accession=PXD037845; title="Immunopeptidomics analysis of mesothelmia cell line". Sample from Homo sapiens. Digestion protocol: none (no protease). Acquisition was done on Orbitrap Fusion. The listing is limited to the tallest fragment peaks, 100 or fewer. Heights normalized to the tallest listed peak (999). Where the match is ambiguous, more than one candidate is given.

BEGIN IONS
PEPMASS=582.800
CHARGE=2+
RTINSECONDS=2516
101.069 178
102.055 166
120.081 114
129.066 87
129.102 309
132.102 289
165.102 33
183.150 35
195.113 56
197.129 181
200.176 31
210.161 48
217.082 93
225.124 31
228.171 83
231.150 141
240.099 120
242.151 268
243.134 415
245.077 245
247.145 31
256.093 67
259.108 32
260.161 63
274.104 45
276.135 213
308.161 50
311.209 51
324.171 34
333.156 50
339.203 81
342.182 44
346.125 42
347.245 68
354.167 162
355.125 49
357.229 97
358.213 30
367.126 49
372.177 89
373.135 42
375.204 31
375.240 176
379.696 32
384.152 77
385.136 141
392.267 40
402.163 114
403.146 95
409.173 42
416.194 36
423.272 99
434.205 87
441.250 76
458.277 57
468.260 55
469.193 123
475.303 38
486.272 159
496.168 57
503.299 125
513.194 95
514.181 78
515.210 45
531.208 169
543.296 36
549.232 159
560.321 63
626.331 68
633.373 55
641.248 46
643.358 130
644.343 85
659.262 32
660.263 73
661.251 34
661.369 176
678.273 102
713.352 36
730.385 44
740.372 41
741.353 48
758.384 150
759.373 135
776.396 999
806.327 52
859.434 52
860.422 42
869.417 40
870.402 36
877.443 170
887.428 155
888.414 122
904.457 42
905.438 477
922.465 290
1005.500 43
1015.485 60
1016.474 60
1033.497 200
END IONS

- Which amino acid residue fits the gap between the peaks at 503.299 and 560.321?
  The peaks are 57.022 apart, matching glycine (G) with residue mass 57.021.

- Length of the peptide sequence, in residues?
  Number of residues: 10.

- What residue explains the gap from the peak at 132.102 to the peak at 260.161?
  Gap 128.059: glutamine (Q), residue mass 128.059.

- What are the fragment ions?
  y1 +L (132.102), y2 +Q (260.161), b2 +KV (228.171), b3 +F (375.240), b4 +Q (503.299), b5 +G (560.321), b6 +T (661.369), b7 +D (776.396), b8 +E (905.438), b9 +Q (1033.497), y2-H2O (242.151), y2-NH3 (243.134), y3-NH3 (372.177), b2-H2O (210.161), b3-H2O (357.229), b3-NH3 (358.213), b4-NH3 (486.272), b5-NH3 (543.296), b6-H2O (643.358), b6-NH3 (644.343), b7-H2O (758.384), b7-NH3 (759.373), b7-H2O²⁺ (379.696), b8-H2O (887.428), b8-NH3 (888.414), b9-H2O (1015.485), b9-NH3 (1016.474), a2 (200.176), a3 (347.245), a4 (475.303), a6 (633.373), a8 (877.443), a9 (1005.500), int. TD (217.082), int. DE (245.077), int. VF (247.145), int. GTD-H2O (256.093), int. GTD (274.104), int. FQ (276.135), int. FQG (333.156), int. TDE (346.125), int. DEQ-H2O (355.125), int. DEQ (373.135), int. VFQ (375.204), int. QGTD (402.163), int. GTDE (403.146), int. FQGT (434.205), immonium E (102.055), immonium F (120.081)

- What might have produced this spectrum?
  KVFQGTDEQL [near certain, 99%]

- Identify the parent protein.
  DNA repair protein RAD50 (RAD50, Q92878), residues 295 to 304.

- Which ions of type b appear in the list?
  b2, b3, b4, b5, b6, b7, b8 and b9.

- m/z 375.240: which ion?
  m/z 375.240 corresponds to b3, i.e. the first 3 residues (KVF), charge 1+.